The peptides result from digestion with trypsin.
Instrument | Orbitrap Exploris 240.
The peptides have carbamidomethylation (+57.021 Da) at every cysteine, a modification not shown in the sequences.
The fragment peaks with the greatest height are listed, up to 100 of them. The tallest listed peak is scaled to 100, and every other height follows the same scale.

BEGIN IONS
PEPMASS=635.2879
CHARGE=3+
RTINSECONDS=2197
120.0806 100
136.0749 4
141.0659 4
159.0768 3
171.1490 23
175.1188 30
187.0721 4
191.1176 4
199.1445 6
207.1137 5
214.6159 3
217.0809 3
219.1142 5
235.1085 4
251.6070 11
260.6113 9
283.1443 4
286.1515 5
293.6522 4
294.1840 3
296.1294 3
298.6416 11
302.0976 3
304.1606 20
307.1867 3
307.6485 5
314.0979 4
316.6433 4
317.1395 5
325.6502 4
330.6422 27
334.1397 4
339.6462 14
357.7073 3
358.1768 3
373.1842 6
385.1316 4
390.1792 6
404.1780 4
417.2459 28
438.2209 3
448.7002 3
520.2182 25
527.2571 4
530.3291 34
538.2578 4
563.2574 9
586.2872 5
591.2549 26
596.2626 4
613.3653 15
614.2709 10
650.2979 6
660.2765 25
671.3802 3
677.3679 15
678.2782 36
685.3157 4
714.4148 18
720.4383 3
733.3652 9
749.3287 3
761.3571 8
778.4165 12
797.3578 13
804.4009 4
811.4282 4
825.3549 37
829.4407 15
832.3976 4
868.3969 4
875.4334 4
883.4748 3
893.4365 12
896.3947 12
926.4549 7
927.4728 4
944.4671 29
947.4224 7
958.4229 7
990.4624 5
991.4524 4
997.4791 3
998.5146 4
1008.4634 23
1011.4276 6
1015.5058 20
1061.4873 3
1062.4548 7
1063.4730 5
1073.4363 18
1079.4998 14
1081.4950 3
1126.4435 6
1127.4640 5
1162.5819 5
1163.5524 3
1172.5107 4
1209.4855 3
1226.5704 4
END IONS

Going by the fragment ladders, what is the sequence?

Precursor record: m/z 635.2879 | charge 3+ | neutral mass 1902.842 Da.

y ions read from the C-terminal end; the starting point is water plus a proton (19.018):
y1 175.1188: +156.1010 = R
y2 304.1606: +129.0418 = E
y3 417.2459: +113.0853 = L/I
y4 530.3291: +113.0832 = L/I
y5 677.3679: +147.0388 = M(+15.99)
y6 778.4165: +101.0486 = T
y7 893.4365: +115.0200 = D
y8 1008.4634: +115.0269 = D
y9 1079.4998: +71.0364 = A
y10 1226.5704: +147.0706 = F
Subtracting the last y ion from MH+: 677.28 = an open gap

b-ion series, N-terminus onward, starting at 1.007 (a proton):
b2 286.1515: +285.1442 = a gap that fits E + R, or V + W (order open)
b3 373.1842: +87.0327 = S
b4 520.2182: +147.0340 = M(+15.99)
b5 591.2549: +71.0367 = A
b6 678.2782: +87.0233 = S
b7 825.3549: +147.0767 = F
b8 896.3947: +71.0398 = A
b9 1011.4276: +115.0329 = D
b10 1126.4435: +115.0159 = D

Partial sequence: <gap 285.1442>SM[Oxidation]ASFADDTM[Oxidation]LLER. Mass does not tell L from I, so L stands for either.

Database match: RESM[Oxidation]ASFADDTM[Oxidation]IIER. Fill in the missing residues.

285.1442 = RE (calculated 285.144)
The peptide's calculated mass is 1902.845 Da.

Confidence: near certain
Fragment matches:
120.0806 → imm. F
141.0659 → internal AS-H2O
159.0768 → internal AS
175.1188 → y1
187.0721 → internal AD
191.1176 → internal FA-CO
207.1137 → internal SF-CO
217.0809 → internal ES
219.1142 → internal FA
235.1085 → internal SF
251.6070 → b4-H2O 2+
260.6113 → b4 2+
286.1515 → b2
296.1294 → b5 2+
302.0976 → internal ADD
304.1606 → y2
330.6422 → b6-H2O 2+
334.1397 → internal FAD
339.6462 → b6 2+
373.1842 → b3
404.1780 → b7-H2O 2+
417.2459 → y3
438.2209 → y7-H2O 2+
448.7002 → b8 2+
520.2182 → b4
527.2571 → b5-CH4SO
530.3291 → y4
563.2574 → a5
591.2549 → b5
613.3653 → y5-CH4SO
660.2765 → b6-H2O
677.3679 → y5
678.2782 → b6
714.4148 → y6-CH4SO
761.3571 → b7-CH4SO
778.4165 → y6
797.3578 → a7
825.3549 → b7
829.4407 → y7-CH4SO
832.3976 → b8-CH4SO
868.3969 → a8
875.4334 → y7-H2O
893.4365 → y7
896.3947 → b8
944.4671 → y8-CH4SO
947.4224 → b9-CH4SO
990.4624 → y8-H2O
991.4524 → y8-NH3
1008.4634 → y8
1011.4276 → b9
1015.5058 → y9-CH4SO
1061.4873 → y9-H2O
1062.4548 → b10-CH4SO
1079.4998 → y9
1126.4435 → b10
1209.4855 → b11-H2O
1226.5704 → y10